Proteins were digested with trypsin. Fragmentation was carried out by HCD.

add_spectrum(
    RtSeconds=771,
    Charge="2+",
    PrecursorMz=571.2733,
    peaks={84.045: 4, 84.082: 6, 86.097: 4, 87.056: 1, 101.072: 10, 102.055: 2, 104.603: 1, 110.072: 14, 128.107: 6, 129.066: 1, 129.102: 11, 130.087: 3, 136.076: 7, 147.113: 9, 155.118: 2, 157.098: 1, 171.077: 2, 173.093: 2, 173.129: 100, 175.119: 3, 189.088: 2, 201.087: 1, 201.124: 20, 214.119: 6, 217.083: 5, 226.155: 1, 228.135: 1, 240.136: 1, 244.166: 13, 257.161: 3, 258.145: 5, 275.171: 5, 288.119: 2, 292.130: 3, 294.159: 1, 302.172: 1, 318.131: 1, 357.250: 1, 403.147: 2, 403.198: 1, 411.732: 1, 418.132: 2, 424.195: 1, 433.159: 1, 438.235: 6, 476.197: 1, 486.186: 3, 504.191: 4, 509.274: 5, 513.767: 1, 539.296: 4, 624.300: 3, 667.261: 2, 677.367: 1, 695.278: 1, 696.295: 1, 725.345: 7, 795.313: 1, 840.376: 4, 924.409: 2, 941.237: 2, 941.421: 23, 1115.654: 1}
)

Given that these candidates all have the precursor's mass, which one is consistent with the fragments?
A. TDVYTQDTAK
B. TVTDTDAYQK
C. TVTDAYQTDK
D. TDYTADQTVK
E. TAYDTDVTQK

Select B (TVTDTDAYQK).

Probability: 99%
Ion assignments:
imm. Q-NH3	84.045
imm. K-NH3	84.082
imm. Q	101.072
y1-H2O+	129.102
y1-NH3+	130.087
imm. Y	136.076
y1+	147.113
a2+	173.129
int TD-CO	189.088
b2+	201.124
int TD	217.083
y2-H2O+	257.161
y2-NH3+	258.145
y2+	275.171
int TDA	288.119
int YQ	292.130
b3+	302.172
int TDT	318.131
int DTDA	403.147
int TDTD	433.159
y3+	438.235
y4+	509.274
y5+	624.300
y6+	725.345
y7+	840.376
y8+	941.421